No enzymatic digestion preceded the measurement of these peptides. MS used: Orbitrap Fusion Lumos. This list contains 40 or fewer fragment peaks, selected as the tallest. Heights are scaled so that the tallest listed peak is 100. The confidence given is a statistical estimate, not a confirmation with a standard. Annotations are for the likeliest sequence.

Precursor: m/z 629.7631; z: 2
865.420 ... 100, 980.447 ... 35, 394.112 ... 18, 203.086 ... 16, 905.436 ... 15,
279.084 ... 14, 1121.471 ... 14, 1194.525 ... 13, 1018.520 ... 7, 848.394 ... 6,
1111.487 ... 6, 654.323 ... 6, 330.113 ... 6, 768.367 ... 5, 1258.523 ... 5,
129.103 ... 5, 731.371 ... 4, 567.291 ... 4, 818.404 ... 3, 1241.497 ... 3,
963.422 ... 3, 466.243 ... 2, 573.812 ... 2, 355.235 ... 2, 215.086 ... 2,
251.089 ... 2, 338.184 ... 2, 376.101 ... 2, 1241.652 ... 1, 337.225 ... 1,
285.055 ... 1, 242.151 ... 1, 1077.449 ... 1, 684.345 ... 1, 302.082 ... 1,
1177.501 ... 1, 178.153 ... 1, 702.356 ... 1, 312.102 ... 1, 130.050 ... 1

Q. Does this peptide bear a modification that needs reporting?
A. Yes. On the peptide: oxidation on M1.

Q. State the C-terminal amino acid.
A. Y, tyrosine.

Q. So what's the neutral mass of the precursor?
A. (m/z − 1.00728) × 2 = 1257.512 Da.

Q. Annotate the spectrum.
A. 215.086 b2-CH4SO, 251.089 a2, 279.084 b2, 330.113 b3-CH4SO, 338.184 y2, 376.101 b3-H2O, 394.112 b3, 466.243 y3, 567.291 y4, 654.323 y5, 684.345 int. PNSTQR, 768.367 y6, 848.394 y7-NH3, 865.420 y7, 963.422 y8-NH3, 980.447 y8, 1077.449 b9, 1111.487 y9, 1258.523 precursor

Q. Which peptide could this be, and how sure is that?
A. M(ox)MDPNSTQRY
Match probability: 0.95

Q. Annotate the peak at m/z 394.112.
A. m/z: 394.112 | Ion: b3 | Description: the first 3 residues (MMD), charge 1+

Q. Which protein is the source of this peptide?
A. Exportin-5 (XPO5, Q9HAV4), residues 20 to 29.